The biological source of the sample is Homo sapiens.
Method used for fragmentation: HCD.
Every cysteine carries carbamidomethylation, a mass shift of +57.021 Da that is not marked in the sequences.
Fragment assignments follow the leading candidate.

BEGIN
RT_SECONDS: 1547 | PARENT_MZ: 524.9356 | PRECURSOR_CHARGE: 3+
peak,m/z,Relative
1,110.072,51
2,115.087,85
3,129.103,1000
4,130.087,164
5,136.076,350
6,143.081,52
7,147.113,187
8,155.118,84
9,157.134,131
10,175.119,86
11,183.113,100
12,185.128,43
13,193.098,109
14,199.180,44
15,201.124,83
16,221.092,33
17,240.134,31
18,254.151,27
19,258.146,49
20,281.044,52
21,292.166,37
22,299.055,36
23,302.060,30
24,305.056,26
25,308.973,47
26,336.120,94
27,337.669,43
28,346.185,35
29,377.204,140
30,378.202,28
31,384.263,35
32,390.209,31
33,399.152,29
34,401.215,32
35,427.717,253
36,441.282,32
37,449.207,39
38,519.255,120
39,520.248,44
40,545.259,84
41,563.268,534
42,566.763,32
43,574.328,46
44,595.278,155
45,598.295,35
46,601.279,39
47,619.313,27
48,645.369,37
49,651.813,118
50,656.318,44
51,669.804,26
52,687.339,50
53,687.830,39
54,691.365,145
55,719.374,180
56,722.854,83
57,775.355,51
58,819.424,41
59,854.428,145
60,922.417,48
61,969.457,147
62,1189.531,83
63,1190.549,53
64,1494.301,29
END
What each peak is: {"147.113": "y1 +K", "377.204": "y3 +TE", "563.268": "y5 +GE", "691.365": "y6 +K", "346.185": "y6²⁺", "854.428": "y7 +Y", "427.717": "y7²⁺", "969.457": "y8 +D", "566.763": "y9²⁺ +Y", "1189.531": "y10 +G", "595.278": "y10²⁺", "651.813": "y11²⁺ +L", "687.339": "y12²⁺ +A", "722.854": "y13²⁺ +A", "384.263": "b4", "441.282": "b5 +G", "719.374": "b7 +YD", "129.103": "y1-H2O", "130.087": "y1-NH3", "258.146": "y2-H2O", "545.259": "y5-H2O", "337.669": "y6-NH3²⁺", "183.113": "b2-NH3", "254.151": "b3-NH3", "519.255": "prec-NH3³⁺", "115.087": "int AA-CO", "143.081": "int AA", "157.134": "int AL-CO", "185.128": "int AL", "193.098": "int GY-CO", "221.092": "int GY", "292.166": "int YK", "336.120": "int GYD", "449.207": "int LGYD", "136.076": "immonium Y"}
Best hit: KAALGYDYKGETEK [0.99]
Elemental formula: C70H109N17O24
Theoretical neutral mass: 1571.7831 Da
Mass error: +1.2 ppm
Cleavages seen: 11 of 13
Organism: Homo sapiens
Neutral mass: 1571.785 Da